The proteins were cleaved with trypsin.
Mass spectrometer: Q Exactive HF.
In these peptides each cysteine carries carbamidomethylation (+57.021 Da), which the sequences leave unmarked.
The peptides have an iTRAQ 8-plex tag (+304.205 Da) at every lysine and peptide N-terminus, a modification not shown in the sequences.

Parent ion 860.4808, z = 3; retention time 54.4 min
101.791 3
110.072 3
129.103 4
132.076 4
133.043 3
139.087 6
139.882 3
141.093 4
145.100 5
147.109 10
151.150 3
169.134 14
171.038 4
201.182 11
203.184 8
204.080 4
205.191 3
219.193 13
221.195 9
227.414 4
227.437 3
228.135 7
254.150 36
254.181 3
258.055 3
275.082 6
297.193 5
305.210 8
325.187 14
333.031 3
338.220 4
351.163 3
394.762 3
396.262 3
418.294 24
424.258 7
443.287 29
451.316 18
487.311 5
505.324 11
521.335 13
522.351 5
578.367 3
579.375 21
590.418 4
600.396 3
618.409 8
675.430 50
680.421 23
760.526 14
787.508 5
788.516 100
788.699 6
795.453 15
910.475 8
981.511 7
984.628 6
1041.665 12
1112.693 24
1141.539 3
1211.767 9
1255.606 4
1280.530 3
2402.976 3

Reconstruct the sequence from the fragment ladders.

Precursor neutral mass is 2578.421 Da (m/z 860.4808, charge state 3+).

y series | from C-terminus | start H2O + H+ (19.018):
y1 451.316: +432.298 = K(+304.21)
y2 522.351: +71.035 = A
y3 579.375: +57.024 = G
y4 680.421: +101.046 = T
y5 795.453: +115.032 = a gap consistent with D
y6 910.475: +115.022 = D
y7 981.511: +71.036 = A
y8 1141.539: +160.028 = C(+57.02)
Going from the last y ion to the whole peptide (MH+): 1437.89 = a gap, not read here

b ions read from the N-terminal end; the starting point is a proton (1.007):
b1 418.294: +417.287 = L/I with the terminal +304.21
b2 505.324: +87.030 = S
b3 618.409: +113.085 = L/I
b4 675.430: +57.021 = G
b5 788.516: +113.086 = L/I
b7 984.628: +196.112 = tentatively P + V, order unknown
b8 1041.665: +57.037 = G
b9 1112.693: +71.028 = A
b10 1211.767: +99.074 = V

b 1211.767 plus y 1141.539 differs from the neutral mass plus two protons by 227.13 = tentatively A + R, or L/I + N, or Q + V, order unknown

Putting the steps together: LSLGL[196.112 Da]GAV[227.13 Da]CAD[115.032 Da]TGAK. This is not a full sequence. Read L as L or I.

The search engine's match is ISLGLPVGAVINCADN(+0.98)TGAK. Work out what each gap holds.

196.112: PV, 196.121 by calculation
227.13: IN, 227.127 by calculation
115.032: N(+0.98), 115.027 by calculation
Whole peptide: calculated 2578.425 Da, measured 2578.421.

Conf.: 99%
Explained peaks:
788.52  b5
675.43  b4
254.15  int PVG
418.29  b1
1112.69  b9
680.42  y4
579.38  y3
451.32  y1
795.45  y5
325.19  int PVGA
1041.67  b8
505.32  b2
1211.77  b10
305.21  cleaved tag
618.41  b3
910.48  y6
228.14  int IN
981.51  y7
275.08  int NC
984.63  b7
522.35  y2
487.31  b2-H2O
590.42  a3
1141.54  y8
133.04  imm. C(cam)
600.40  b3-H2O